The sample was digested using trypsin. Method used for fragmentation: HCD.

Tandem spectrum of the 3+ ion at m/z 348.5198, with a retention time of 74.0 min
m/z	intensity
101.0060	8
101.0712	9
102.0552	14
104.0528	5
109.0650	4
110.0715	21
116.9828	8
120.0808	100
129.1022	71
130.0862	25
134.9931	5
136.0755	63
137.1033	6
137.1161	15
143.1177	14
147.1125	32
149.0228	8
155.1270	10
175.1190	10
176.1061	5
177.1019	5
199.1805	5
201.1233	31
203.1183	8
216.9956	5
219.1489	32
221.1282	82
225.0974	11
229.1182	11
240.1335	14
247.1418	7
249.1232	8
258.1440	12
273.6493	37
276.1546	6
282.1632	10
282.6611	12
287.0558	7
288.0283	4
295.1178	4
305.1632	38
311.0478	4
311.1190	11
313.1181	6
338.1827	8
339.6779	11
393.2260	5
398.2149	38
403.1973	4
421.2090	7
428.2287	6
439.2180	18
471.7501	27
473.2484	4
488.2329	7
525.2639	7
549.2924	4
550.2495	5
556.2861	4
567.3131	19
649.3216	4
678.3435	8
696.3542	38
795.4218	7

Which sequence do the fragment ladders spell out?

The precursor appears at m/z 348.5198 with charge 3+; its neutral mass is 1042.538 Da.

Stepping through the y ions from the C-terminus, beginning from water plus a proton (19.018):
y1 147.1125: +128.0947 = K
y2 276.1546: +129.0421 = E
y3 439.2180: +163.0634 = Y
y4 567.3131: +128.0951 = K
y5 696.3542: +129.0411 = E
y6 795.4218: +99.0676 = V
Last y ion to whole peptide (MH+): 248.12 = a gap that could be F + T

Combined: [gap 248.12]VEKYEK. These steps give only the mass of each gap.

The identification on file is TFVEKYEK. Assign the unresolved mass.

TF accounts for the 248.12 gap (calc. 248.116).
Whole peptide: calculated 1042.534 Da, measured 1042.538.

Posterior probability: 99%
Annotation:
| m/z | ion |
|---|---|
| 120.0808 | imm. F |
| 221.1282 | a(2) |
| 129.1022 | y(1)-H2O |
| 136.0755 | imm. Y |
| 398.2149 | y(6) 2+ |
| 696.3542 | y(5) |
| 147.1125 | y(1) |
| 219.1489 | internal FV-CO |
| 201.1233 | internal VE-CO |
| 471.7501 | y(7) 2+ |
| 130.0862 | y(1)-NH3 |
| 567.3131 | y(4) |
| 439.2180 | y(3) |
| 102.0552 | imm. E |
| 258.1440 | y(2)-H2O |
| 229.1182 | internal VE |
| 339.6779 | y(5)-H2O 2+ |
| 249.1232 | b(2) |
| 678.3435 | y(5)-H2O |
| 247.1418 | internal FV |
| 421.2090 | y(3)-H2O |
| 795.4218 | y(6) |
| 276.1546 | y(2) |
| 550.2495 | internal EKYE |